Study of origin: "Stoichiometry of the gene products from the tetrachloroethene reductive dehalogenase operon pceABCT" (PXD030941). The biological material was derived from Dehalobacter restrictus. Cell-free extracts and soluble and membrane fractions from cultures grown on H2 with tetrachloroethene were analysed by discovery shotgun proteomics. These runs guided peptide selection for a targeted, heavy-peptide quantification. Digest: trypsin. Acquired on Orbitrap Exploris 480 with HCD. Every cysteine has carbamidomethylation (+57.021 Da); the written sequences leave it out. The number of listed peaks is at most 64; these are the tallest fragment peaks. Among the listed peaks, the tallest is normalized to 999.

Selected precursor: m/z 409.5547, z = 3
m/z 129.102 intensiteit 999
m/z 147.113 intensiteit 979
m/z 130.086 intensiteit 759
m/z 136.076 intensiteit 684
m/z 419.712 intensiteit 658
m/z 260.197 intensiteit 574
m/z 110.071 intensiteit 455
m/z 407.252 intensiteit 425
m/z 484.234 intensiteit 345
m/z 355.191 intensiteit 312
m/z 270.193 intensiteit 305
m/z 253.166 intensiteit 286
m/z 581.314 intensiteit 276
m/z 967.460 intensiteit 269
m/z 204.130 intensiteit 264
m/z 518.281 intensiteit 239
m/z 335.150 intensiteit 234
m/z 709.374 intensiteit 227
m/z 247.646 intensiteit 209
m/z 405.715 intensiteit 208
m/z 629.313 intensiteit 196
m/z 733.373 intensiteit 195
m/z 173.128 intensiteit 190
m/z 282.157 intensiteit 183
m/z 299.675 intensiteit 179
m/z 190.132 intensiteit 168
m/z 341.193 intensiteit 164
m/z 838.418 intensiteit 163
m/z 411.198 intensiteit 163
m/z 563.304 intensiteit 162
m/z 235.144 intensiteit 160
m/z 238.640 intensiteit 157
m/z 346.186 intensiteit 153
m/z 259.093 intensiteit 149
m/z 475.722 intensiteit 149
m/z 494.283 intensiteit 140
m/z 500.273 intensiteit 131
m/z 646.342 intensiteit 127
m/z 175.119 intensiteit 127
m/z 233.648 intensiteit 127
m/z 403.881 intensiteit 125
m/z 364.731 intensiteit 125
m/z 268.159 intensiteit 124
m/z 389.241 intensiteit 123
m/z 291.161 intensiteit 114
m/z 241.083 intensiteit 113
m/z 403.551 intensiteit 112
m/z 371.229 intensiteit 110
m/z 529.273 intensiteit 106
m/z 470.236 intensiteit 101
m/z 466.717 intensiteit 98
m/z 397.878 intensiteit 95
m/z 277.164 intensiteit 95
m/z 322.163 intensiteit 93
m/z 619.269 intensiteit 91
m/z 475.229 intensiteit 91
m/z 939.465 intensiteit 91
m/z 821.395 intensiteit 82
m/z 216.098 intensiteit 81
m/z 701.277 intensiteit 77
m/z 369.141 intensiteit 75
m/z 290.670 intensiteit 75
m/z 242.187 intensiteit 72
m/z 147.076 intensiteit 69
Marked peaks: 147.113 y1+ +K; 260.197 y2+ +I; 389.241 y3+ +E; 518.281 y4+ +E; 646.342 y5+ +Q; 733.373 y6+ +S; 270.193 b2+ +LR; 407.252 b3+ +H; 204.130 b3++; 494.283 b4+ +S; 247.646 b4++; 581.314 b5+ +S; 291.161 b5++; 709.374 b6+ +Q; 355.191 b6++; 838.418 b7+ +E; 419.712 b7++; 967.460 b8+ +E; 484.234 b8++; 129.102 y1-H2O+; 130.086 y1-NH3+; 242.187 y2-H2O+; 371.229 y3-H2O+; 500.273 y4-H2O+; 629.313 y5-NH3+; 253.166 b2-NH3+; 238.640 b4-H2O++; 563.304 b5-H2O+; 282.157 b5-H2O++; 346.186 b6-H2O++; 821.395 b7-NH3+; 411.198 b7-NH3++; 475.229 b8-H2O++; 475.722 b8-NH3++; 939.465 a8+; 403.551 prec-H2O+++; 403.881 prec-NH3+++; 216.098 internal SQ; 241.083 internal EE-H2O; 259.093 internal EE; 110.071 immonium H
Likeliest peptide: LRHSSQEEIK - 99%
Modified residues: none
Theoretical neutral mass: 1225.6415 Da
Precursor error: +0.6 ppm
Explained intensity: 76%
Bonds covered: 8 of 9
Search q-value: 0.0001
Taxon: Dehalobacter restrictus
Observed mass: 1225.642 Da